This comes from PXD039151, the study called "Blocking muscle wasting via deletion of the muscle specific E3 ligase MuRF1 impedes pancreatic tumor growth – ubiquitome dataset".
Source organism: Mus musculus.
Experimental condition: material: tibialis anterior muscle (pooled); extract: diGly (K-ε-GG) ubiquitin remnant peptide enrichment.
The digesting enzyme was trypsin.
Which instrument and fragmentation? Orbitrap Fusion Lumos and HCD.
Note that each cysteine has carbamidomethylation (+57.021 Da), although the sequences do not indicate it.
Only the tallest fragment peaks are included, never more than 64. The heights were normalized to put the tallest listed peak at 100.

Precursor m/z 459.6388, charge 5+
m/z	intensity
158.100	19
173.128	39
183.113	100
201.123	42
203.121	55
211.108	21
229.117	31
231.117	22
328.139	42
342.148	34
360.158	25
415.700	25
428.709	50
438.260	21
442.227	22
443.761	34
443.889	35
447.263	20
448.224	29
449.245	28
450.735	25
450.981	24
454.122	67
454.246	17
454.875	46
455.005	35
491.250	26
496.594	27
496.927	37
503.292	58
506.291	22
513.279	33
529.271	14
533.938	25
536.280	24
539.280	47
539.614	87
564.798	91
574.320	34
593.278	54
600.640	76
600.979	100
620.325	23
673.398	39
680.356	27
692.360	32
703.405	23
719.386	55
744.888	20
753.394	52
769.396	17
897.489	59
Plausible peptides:
1. EVMVTTQEQTHISHEQIRK [fairly confident, 90%]
Elemental formula: C96H160N30O33S
Precursor mass error: +4.0 ppm
Cleavages seen: 6 of 18
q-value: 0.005
Species: Mus musculus
Measured neutral mass: 2293.158 Da
Order taken from the database: E1-V2, V4-Q7, E8-T10, H11-I12, S13-H14, E15-K19
Labelled peaks:
- 673.398: y(5)
- 897.489: y(7)
- 449.245: y(7)++
- 574.320: y(9)++
- 753.394: y(12)++
- 229.117: b(2)
- 360.158: b(3)
- 680.356: y(11)-NH3++
- 744.888: y(12)-NH3++
- 211.108: b(2)-H2O
- 342.148: b(3)-H2O
- 201.123: a(2)